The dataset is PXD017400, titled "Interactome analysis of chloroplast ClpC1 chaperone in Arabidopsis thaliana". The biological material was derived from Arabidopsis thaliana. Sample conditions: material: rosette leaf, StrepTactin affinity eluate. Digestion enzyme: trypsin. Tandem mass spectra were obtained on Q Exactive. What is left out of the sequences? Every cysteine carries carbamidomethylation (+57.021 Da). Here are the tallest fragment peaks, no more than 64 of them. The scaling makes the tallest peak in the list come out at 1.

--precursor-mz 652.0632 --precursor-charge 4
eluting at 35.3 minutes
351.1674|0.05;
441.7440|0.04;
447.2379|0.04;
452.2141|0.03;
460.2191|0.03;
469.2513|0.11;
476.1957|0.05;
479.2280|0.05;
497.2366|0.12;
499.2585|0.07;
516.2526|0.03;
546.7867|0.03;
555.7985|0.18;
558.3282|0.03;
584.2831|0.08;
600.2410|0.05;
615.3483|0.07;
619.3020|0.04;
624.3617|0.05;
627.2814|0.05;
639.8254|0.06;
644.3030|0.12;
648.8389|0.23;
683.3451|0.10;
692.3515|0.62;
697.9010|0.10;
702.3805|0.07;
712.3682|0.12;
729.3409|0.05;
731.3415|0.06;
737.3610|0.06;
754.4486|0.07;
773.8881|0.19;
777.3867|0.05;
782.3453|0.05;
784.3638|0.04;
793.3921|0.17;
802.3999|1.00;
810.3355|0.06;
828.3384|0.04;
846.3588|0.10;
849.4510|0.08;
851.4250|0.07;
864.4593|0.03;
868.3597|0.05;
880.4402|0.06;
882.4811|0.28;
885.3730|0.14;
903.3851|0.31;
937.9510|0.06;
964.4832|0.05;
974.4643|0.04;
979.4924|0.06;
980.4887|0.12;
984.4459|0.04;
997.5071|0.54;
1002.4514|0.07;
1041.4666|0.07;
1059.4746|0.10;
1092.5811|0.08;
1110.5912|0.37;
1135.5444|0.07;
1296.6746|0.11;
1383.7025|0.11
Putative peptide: [-17.0265]-QKEQFSDGVGYSWIDGLKDHANK 99%
PTMs: cyclisation to pyroglutamate on the N-terminus | Theoretical neutral mass: 2604.2245 Da | Precursor error: -0.3 ppm | Cleavages seen: 15 of 22 | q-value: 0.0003 | Measured neutral mass: 2604.224 Da | Stretches of unproven order: Q1-Q4, G16-L17, H20-K23
Fragment assignments:
b(3)-H2O+: 351.1674
y(8)++: 441.7440
y(4)+: 469.2513
b(4)-H2O+: 479.2280
b(4)+: 497.2366
y(9)++: 499.2585
y(13)+++: 516.2526
y(10)-H2O++: 546.7867
y(10)++: 555.7985
y(5)+: 584.2831
b(5)-NH3+: 627.2814
y(11)-H2O++: 639.8254
b(5)+: 644.3030
y(11)++: 648.8389
y(12)-H2O++: 683.3451
y(12)++: 692.3515
y(6)+: 712.3682
b(6)+: 731.3415
y(13)++: 773.8881
y(14)-H2O++: 793.3921
y(14)++: 802.3999
b(7)+: 846.3588
y(8)-H2O+: 864.4593
y(16)++: 880.4402
y(8)+: 882.4811
b(8)-H2O+: 885.3730
b(8)+: 903.3851
y(17)++: 937.9510
a(9)+: 974.4643
y(9)-H2O+: 979.4924
y(9)-NH3+: 980.4887
b(9)-H2O+: 984.4459
y(9)+: 997.5071
b(9)+: 1002.4514
b(10)-H2O+: 1041.4666
b(10)+: 1059.4746
y(10)-H2O+: 1092.5811
y(10)+: 1110.5912
y(11)+: 1296.6746
y(12)+: 1383.7025